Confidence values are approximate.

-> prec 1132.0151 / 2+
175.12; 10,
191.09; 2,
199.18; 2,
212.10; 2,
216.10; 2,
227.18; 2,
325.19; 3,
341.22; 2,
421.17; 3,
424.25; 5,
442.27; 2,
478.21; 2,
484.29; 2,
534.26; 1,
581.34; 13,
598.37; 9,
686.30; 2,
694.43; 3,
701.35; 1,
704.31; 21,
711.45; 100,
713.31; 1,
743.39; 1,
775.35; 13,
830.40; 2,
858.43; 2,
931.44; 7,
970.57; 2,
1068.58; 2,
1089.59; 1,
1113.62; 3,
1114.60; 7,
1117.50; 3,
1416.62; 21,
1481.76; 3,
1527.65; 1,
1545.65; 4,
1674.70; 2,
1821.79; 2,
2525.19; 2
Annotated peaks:
m/z 199.18: a(2)
m/z 227.18: b(2)
m/z 325.19: internal GVAP
m/z 341.22: b(3)
m/z 424.25: b(4)-H2O
m/z 442.27: b(4)
m/z 478.21: y(4)
m/z 686.30: y(6)-H2O
m/z 701.35: b(6)-NH3
m/z 704.31: y(6)
m/z 775.35: y(7)
m/z 830.40: b(7)-NH3
m/z 931.44: y(9)
m/z 1117.50: y(11)
m/z 1416.62: y(14)
m/z 1527.65: y(15)-H2O
m/z 1545.65: y(15)
m/z 1674.70: y(16)
m/z 1821.79: y(17)
Interpretation: LLNTFEEPSDADGVAPESDEK, secure
Formula: C96H147N23O40; Calculated mass: 2262.0176 Da; Error: -0.8 ppm; Intensity explained: 37%; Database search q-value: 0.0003; Source protein: Exonuclease V subunit alpha (SRIMR7_33185, A0ABY3ZA34); Location: 370-390; Species: Streptomyces rimosus; Observed mass: 2262.016 Da; Stretches of unproven order: P8-D10, A11-D12, G13-V14, P16-E17, S18-K21

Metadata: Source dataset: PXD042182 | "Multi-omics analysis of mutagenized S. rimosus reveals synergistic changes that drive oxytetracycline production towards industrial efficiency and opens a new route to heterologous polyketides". The analysed material came from Streptomyces rimosus subsp. rimosus. The sample: material: cells. The sample was digested using trypsin. The peptides were measured on Q Exactive HF. Peaks come from MaxQuant's processed lists, in which most multiply charged fragments are given as 1+.